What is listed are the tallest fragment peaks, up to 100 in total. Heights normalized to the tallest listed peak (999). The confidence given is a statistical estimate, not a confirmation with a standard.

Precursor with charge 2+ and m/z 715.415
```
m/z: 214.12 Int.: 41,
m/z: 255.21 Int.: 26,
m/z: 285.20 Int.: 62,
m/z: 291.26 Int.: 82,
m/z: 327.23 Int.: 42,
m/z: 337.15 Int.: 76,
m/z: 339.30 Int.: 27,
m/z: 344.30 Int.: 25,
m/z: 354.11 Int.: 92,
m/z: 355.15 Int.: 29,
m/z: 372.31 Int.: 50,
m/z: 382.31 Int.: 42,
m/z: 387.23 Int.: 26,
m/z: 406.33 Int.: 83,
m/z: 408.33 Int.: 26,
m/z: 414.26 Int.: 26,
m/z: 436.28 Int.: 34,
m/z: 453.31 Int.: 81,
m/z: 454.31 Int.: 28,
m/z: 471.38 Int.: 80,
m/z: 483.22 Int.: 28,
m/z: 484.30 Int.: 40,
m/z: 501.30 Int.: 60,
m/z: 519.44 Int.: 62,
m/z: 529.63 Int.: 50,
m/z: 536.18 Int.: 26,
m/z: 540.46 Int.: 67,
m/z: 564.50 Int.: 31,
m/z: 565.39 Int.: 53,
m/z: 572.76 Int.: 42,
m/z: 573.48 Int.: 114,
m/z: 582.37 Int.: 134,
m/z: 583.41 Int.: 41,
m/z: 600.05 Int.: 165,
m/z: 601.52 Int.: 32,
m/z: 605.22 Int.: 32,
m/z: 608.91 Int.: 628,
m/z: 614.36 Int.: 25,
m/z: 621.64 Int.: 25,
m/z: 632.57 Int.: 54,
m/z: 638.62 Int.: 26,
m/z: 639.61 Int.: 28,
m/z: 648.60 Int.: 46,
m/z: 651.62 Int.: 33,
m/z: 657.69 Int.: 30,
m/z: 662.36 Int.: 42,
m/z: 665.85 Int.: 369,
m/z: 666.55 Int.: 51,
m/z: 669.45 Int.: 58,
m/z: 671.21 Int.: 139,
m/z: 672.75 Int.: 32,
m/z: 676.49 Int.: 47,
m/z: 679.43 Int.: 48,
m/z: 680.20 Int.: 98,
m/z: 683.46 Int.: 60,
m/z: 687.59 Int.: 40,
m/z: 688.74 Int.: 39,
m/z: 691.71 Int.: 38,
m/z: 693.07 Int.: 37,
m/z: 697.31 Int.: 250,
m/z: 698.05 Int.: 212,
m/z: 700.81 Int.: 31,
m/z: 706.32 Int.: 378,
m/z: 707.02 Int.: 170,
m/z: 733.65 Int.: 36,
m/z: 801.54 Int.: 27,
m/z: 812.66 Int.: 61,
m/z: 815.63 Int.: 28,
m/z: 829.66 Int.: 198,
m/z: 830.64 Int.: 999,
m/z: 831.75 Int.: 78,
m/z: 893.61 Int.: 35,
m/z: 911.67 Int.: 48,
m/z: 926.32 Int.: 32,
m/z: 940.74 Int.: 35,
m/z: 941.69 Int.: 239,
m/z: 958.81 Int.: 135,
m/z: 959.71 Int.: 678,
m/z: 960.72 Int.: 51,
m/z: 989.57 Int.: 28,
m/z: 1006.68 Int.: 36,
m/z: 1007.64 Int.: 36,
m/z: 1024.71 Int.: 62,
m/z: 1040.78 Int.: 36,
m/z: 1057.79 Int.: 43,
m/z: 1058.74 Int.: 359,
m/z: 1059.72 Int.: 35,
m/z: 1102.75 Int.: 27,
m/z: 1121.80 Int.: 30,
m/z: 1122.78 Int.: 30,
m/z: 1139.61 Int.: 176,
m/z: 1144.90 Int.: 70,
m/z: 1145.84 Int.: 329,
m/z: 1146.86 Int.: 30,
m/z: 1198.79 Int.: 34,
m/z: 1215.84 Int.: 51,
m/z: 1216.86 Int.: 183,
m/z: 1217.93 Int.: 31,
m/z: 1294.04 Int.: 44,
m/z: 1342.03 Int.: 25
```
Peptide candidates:
- VNASVEPTLIDK[Label:13C(6)15N(2)]K[Label:13C(6)15N(2)] (prob. 99%)
PTMs: a heavy SILAC label on K12 and a heavy SILAC label on K13; Chemical formula: C50[13C]12H108N12[15N]4O21; Bonds covered: 11 of 12; Order taken from the database: none
Peaks accounted for: b2+ (214.12), b3+ (285.20), y2+ (291.26), a4+ (344.30), b4-H2O+ (354.11), b4+ (372.31), y3+ (406.33), b5-H2O+ (453.31), b5+ (471.38), y4+ (519.44), y10++ (573.48), b6-H2O+ (582.37), y11-H2O++ or b6+ (600.05), y11++ (608.91), y5+ (632.57), y12++ (665.85), b7-H2O+ (679.43), b7+ (697.31), parent-H2O++ (706.32), y6+ (733.65), y7-H2O+ (812.66), y7+ (830.64), y7+ isotope (831.75), b9-H2O+ (893.61), b9+ (911.67), y8-H2O+ (941.69), y8+ (959.71), y8+ isotope (960.72), b10-H2O+ (1006.68), b10-NH3+ (1007.64), b10+ (1024.71), y9-H2O+ (1040.78), y9+ (1058.74), y9+ isotope (1059.72), b11-H2O+ (1121.80), b11+ (1139.61), y10+ (1145.84), y10+ isotope (1146.86), y11-H2O+ (1198.79), y11+ (1216.86), y11+ isotope (1217.93)

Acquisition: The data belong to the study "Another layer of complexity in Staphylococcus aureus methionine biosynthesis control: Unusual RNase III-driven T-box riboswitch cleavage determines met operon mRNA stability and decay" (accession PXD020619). The sample material stems from Staphylococcus aureus subsp. aureus str. Newman. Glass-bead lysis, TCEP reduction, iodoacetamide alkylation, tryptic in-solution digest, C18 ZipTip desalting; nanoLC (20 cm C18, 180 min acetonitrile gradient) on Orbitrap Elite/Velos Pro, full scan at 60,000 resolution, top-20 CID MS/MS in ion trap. The proteins underwent trypsin digestion. Ion dissociation was performed by CID. MS2 resolution: low (0.5 m/z tolerance).